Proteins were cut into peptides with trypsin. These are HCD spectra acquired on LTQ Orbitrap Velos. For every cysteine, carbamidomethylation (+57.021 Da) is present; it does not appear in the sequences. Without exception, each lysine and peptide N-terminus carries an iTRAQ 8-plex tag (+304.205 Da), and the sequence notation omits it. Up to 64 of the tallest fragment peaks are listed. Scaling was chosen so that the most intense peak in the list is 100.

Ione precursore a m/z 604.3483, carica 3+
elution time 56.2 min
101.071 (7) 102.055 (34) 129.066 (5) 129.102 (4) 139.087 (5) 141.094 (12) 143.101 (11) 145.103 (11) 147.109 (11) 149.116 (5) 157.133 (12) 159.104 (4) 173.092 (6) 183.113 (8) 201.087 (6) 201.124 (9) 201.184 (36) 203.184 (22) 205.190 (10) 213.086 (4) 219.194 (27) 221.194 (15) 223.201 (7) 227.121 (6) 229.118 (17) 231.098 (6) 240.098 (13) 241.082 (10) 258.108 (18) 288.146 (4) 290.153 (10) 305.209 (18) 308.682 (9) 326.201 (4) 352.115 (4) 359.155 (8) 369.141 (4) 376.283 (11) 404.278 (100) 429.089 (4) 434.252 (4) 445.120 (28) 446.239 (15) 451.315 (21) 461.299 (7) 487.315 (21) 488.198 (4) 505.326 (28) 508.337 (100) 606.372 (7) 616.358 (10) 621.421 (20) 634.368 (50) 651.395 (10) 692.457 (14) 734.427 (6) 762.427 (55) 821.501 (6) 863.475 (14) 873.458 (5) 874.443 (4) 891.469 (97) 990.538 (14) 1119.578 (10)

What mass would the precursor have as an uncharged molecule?
Using (m/z − 1.00728) × 3, the mass is 1810.023 Da.

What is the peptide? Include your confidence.
VTEQEVEAIGK, 0.99

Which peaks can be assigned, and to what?
y1: 451.315
y2: 508.337
y3: 621.421
y4: 692.457
y5: 821.501
b1: 404.278
b2: 505.326
b3: 634.368
b4: 762.427
b5: 891.469
b6: 990.538
b7: 1119.578
b2-H2O: 487.315
b3-H2O: 616.358
b5-H2O: 873.458
b5-NH3: 874.443
a1: 376.283
a3: 606.372
a4: 734.427
a5: 863.475
EA-CO internal: 173.092
EA internal: 201.087
EV-CO internal: 201.124
TE-H2O internal: 213.086
EV internal: 229.118
TE internal: 231.098
EQ-H2O internal: 240.098
EQ internal: 258.108
TEQ internal: 359.155
TEQE internal: 488.198
Imm-Q: 101.071
Imm-E: 102.055
cleaved tag: 305.209

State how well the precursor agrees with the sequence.
Against the calculated m/z of 604.3505, the error is -3.7 ppm.